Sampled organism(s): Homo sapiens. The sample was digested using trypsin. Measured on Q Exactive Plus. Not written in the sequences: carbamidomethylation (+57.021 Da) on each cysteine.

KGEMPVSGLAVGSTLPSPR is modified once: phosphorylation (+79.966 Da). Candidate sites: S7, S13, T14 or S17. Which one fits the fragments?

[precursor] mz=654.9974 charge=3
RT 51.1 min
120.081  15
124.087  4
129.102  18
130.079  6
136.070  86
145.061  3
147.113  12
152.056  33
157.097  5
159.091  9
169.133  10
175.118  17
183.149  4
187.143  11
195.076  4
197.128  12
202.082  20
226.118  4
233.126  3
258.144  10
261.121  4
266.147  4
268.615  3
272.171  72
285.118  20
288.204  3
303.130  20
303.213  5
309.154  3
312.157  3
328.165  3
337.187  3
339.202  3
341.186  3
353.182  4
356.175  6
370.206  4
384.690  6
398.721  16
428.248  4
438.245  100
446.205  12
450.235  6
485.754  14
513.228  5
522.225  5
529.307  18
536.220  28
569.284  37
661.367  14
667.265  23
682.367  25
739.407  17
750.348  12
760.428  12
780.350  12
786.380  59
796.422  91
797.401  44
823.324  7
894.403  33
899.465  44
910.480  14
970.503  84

y4++ at 268.615 and y4+ at 536.220 can be explained by S17 but not by T14. S17 accounts for y4++ at 268.615, y4+ at 536.220 and y6+ at 750.348, which S13 cannot do. Judged by b8+ at 786.380, b9+ at 899.465 and b10+ at 970.503, the fit is to S17 and not to S7. The site of modification is S17; the peptide is KGEMPVSGLAVGSTLPS(ph)PR.

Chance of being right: 99%
Identified fragments: {"129.102": "internal-VG-CO", "145.061": "internal-SG", "157.097": "internal-VG", "169.133": "internal-PV-CO", "175.118": "y1+", "197.128": "internal-PV", "258.144": "internal-SGL", "268.615": "y4++", "272.171": "y2+", "356.175": "b7-H2O++", "370.206": "y7-H3PO4++", "384.690": "b8-H2O++", "398.721": "y8-H3PO4++", "438.245": "y4-H3PO4+", "446.205": "b4+", "450.235": "b9++", "485.754": "b10++", "536.220": "y4+", "739.407": "y7-H3PO4+", "750.348": "y6+", "786.380": "b8+", "796.422": "y8-H3PO4+", "894.403": "y8+", "899.465": "b9+", "970.503": "b10+"}